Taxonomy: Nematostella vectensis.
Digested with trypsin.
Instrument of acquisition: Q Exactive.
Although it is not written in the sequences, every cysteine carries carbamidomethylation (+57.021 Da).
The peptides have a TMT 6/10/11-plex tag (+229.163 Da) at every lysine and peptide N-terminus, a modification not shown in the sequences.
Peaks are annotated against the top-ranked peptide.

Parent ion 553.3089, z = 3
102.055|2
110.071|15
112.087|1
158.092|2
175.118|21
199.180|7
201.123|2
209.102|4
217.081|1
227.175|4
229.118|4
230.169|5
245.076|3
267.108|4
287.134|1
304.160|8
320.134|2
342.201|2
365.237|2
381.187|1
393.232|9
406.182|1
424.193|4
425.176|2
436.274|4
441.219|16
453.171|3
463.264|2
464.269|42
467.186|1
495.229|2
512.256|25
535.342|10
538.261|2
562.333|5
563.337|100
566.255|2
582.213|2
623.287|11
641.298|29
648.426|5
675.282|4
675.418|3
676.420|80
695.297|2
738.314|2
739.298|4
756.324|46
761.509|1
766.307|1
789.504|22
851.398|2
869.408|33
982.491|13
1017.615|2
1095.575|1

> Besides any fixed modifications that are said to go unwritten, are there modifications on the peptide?
None.

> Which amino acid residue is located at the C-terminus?
It is arginine (R).

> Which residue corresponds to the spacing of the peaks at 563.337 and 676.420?
Gap of 113.083 observed, consistent with residue mass 113.084 for leucine or isoleucine (L/I).

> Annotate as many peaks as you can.
  175.118 y(1) +R
  304.160 y(2) +E
  441.219 y(3) +H
  512.256 y(4) +A
  641.298 y(5) +E
  756.324 y(6) +D
  869.408 y(7) +L
  982.491 y(8) +L
  1095.575 y(9) +I
  393.232 b(1) +Y
  464.269 b(2) +A
  563.337 b(3) +V
  676.420 b(4) +I
  789.504 b(5) +L
  1017.615 b(7) +LD
  158.092 y(1)-NH3
  287.134 y(2)-NH3
  424.193 y(3)-NH3
  495.229 y(4)-NH3
  623.287 y(5)-H2O
  738.314 y(6)-H2O
  739.298 y(6)-NH3
  851.398 y(7)-H2O
  365.237 a(1)
  436.274 a(2)
  535.342 a(3)
  648.426 a(4)
  761.509 a(5)
  199.180 internal-IL-CO
  201.123 internal-LD-CO
  209.102 internal-AH
  217.081 internal-DE-CO
  227.175 internal-IL
  229.118 internal-LD
  245.076 internal-DE
  267.108 internal-HE
  342.201 internal-LLD
  453.171 internal-DEAH
  467.186 internal-EAHE
  102.055 imm. E
  110.071 imm. H
  112.087 imm. R-NH3
  230.169 tag ion

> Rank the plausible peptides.
1) YAVILLDEAHER (confident)